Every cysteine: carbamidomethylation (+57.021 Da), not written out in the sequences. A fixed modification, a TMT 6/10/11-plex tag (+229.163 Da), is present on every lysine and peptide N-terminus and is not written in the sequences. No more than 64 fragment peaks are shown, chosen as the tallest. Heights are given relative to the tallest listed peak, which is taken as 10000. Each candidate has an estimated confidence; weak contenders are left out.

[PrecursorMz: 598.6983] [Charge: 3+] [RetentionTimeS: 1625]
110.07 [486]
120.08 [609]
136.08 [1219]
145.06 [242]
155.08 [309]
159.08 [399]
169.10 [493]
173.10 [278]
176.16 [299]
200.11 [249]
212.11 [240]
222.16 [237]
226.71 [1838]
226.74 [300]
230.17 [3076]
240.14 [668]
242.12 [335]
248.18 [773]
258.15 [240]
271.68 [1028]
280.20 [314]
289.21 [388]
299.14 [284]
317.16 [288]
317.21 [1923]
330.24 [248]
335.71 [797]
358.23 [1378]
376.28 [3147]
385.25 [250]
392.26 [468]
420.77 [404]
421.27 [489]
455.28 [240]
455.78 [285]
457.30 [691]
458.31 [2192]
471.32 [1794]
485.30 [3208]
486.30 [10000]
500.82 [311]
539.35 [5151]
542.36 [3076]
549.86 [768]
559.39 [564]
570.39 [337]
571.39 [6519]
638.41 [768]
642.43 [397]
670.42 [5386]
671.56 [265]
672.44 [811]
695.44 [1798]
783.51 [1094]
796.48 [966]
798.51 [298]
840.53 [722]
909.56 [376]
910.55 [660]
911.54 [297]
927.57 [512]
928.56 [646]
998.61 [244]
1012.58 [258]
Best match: QLAQLGSATGVYK
Confidence in the match: near certain
Elemental formula: C75[13C]8H138N18[15N]2O23; Bonds covered: 12 of 12; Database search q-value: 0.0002; Measured neutral mass: 1793.073 Da; Order not fixed by the main ion series: none
Peaks accounted for:
Imm-Y	136.08
cleaved tag	230.17
LGS-H2O internal	240.14
LGS internal	258.15
a1	330.24
b1	358.23
y1	376.28
b2	471.32
y2	539.35
b3	542.36
y3	638.41
a4	642.43
b4	670.42
y4	695.44
b5	783.51
y5	796.48
b6	840.53
b7-H2O	909.56
b7	927.57
b8	998.61

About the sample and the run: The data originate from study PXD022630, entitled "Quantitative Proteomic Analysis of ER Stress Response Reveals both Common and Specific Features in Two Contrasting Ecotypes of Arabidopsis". The sample derives from Arabidopsis thaliana. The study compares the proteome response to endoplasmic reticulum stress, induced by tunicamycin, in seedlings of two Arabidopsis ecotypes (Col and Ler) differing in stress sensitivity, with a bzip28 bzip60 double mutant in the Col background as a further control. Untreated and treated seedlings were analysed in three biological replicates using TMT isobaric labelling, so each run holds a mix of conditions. Protease: trypsin. The mass spectrometer used was Q Exactive, with HCD as the fragmentation method.